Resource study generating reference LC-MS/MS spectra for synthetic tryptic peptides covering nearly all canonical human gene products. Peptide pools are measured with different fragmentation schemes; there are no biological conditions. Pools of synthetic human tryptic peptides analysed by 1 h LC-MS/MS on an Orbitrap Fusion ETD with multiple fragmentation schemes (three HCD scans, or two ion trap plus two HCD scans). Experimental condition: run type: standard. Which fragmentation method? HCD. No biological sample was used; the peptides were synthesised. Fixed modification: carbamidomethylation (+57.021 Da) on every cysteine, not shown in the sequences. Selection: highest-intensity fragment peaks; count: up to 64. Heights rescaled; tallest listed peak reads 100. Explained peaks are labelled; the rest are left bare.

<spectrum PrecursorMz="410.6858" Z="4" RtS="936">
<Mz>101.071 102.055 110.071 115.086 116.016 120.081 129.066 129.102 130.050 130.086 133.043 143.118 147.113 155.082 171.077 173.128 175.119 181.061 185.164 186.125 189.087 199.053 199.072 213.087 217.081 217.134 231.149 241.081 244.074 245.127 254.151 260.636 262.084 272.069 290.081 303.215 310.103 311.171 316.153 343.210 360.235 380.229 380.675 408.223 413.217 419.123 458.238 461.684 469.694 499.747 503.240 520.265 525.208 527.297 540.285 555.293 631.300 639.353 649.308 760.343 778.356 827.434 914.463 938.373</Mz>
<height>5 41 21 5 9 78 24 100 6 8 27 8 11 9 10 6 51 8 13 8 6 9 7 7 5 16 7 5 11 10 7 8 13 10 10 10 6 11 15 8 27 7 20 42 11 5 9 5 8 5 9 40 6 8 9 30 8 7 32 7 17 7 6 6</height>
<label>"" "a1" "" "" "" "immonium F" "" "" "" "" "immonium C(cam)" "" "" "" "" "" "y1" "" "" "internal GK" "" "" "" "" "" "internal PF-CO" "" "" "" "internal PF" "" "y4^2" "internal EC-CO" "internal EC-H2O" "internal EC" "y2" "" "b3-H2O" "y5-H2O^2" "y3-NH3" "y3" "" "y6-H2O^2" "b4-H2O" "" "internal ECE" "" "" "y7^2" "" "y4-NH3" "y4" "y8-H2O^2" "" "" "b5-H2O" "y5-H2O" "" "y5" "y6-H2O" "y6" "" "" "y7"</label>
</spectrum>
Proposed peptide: EAKPFECEECGKR
Confidence: confident
Other contenders: none
Mods: only the fixed ones | Molecular formula: C67H106N20O24S2 | Calculated monoisotopic mass: 1638.7130 Da | Intensity explained: 60%